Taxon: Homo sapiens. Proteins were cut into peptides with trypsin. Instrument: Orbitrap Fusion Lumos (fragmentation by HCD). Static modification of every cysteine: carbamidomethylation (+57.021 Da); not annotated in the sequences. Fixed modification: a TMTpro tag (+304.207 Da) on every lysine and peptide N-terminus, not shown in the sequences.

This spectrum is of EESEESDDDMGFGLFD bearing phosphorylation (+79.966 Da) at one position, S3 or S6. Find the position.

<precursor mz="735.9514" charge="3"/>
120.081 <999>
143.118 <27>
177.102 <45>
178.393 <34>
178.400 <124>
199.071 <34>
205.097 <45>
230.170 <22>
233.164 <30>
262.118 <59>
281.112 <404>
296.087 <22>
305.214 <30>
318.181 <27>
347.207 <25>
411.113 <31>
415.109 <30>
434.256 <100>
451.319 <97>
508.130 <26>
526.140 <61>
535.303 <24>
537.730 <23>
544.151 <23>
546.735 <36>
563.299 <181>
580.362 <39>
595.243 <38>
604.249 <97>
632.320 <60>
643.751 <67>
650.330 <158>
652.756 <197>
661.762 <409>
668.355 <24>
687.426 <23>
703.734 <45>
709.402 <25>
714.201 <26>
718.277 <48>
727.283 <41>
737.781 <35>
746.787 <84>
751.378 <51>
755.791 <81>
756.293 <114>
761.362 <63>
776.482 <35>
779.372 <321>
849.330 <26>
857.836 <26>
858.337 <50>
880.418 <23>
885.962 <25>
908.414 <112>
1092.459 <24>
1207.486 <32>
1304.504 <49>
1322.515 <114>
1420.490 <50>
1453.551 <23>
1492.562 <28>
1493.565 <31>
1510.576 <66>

The modification lies on S6, hence EESEES[Phospho]DDDMGFGLFD. With the modification on S6 there is a fit to b3 at 650.330, b4 at 779.372 and b5 at 908.414; with it on S3 there is not.

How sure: 0.99
Identified fragments:
Imm-F 120.081
internal-GF-CO 177.102
internal-GF 205.097
internal-GFG 262.118
y2 281.112
intact tag 305.214
internal-FGL 318.181
b1 434.256
a2 535.303
b2 563.299
b3-H2O 632.320
b3 650.330
a4 751.378
b4-H2O 761.362
b4 779.372
a5 880.418
b5 908.414
b7-H3PO4 1092.459
b8-H3PO4 1207.486
b9-H3PO4 1322.515
b9 1420.490
b10-H3PO4 1453.551
b11-H3PO4 1510.576